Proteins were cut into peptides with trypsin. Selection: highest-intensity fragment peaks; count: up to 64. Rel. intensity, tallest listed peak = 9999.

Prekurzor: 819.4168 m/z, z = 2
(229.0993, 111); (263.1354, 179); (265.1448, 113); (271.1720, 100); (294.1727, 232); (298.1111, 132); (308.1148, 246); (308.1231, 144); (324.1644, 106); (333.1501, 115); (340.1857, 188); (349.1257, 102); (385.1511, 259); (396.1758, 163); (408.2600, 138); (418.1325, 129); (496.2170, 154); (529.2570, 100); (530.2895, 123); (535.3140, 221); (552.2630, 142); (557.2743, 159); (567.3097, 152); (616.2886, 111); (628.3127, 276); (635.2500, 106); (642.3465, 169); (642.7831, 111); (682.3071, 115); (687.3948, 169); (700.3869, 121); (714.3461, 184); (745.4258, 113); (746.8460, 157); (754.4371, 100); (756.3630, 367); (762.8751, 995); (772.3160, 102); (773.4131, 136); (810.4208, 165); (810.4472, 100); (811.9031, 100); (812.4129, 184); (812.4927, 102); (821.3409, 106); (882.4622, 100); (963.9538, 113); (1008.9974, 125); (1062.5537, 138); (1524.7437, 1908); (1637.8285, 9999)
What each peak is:
535.3140  y4+
882.4622  y7+
714.3461  y12++
1524.7437  y13+
762.8751  y13++
557.2743  b5+
628.3127  b6+
756.3630  b7+
810.4208  parent-H2O++
1637.8285  parent+
Suggested sequence: IPMSQAQEAFQLFK
P(correct): 0.90
Modifications: none | Formula: C75H116N18O21S | Share of listed intensity explained: 72% | Bonds covered: 6 of 13 | Neutral mass: 1636.819 Da